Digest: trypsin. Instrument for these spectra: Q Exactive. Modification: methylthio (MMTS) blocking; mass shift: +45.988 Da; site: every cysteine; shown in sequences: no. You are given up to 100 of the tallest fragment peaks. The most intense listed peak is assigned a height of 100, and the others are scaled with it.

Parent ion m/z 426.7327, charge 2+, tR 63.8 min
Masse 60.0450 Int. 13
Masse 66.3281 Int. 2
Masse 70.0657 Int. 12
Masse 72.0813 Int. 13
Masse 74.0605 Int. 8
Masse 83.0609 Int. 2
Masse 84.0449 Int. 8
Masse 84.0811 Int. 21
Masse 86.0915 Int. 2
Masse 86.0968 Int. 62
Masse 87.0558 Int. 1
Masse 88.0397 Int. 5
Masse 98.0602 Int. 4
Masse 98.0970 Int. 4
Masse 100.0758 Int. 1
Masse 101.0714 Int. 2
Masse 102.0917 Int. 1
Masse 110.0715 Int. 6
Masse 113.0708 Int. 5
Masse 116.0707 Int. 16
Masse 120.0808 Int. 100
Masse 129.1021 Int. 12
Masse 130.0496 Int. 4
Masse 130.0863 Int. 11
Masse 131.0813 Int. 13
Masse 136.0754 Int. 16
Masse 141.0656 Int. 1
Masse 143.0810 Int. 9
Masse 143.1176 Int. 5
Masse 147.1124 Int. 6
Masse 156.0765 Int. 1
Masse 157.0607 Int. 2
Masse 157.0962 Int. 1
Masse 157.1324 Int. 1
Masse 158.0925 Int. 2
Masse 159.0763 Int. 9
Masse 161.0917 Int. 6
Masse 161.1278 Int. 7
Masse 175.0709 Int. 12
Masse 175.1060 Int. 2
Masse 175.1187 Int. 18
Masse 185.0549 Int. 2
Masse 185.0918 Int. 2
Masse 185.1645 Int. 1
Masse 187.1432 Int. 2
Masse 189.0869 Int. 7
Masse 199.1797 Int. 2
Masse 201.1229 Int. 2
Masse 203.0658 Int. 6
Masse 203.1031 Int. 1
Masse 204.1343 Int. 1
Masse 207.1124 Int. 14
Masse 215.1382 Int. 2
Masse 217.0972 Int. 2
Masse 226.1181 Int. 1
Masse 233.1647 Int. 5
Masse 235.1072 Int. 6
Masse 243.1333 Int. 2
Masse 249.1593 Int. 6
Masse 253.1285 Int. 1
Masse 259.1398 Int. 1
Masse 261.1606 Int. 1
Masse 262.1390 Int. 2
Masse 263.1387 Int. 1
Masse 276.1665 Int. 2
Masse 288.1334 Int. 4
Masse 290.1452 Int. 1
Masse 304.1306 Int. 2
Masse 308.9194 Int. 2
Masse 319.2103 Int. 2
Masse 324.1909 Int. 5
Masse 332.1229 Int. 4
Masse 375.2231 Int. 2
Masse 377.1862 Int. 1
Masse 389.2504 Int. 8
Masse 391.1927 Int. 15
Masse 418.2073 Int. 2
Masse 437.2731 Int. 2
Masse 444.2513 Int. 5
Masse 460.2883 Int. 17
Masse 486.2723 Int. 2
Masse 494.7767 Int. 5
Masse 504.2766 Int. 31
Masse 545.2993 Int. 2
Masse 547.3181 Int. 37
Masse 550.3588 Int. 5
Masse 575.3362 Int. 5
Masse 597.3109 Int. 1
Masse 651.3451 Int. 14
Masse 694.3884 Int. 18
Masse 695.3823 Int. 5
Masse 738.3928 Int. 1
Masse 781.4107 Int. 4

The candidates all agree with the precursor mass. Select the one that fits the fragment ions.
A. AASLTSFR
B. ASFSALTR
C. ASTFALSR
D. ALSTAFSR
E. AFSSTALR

B = ASFSALTR. Match counts for b and y ions: 4 for A, 7 for B, 4 for C, 3 for D and 4 for E.

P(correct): 99%
What each peak is: 175.1187 [y1 +R], 276.1665 [y2 +T], 389.2504 [y3 +L], 460.2883 [y4 +A], 547.3181 [y5 +S], 694.3884 [y6 +F], 159.0763 [b2 +AS], 158.0925 [y1-NH3], 259.1398 [y2-NH3], 141.0656 [b2-H2O], 288.1334 [b3-H2O], 131.0813 [a2], 187.1432 [LT-CO internal], 207.1124 [SF-CO internal], 215.1382 [LT internal], 217.0972 [SF-H2O internal], 235.1072 [SF internal], 60.0450 [S immonium], 74.0605 [T immonium], 86.0968 [L/I immonium], 120.0808 [F immonium]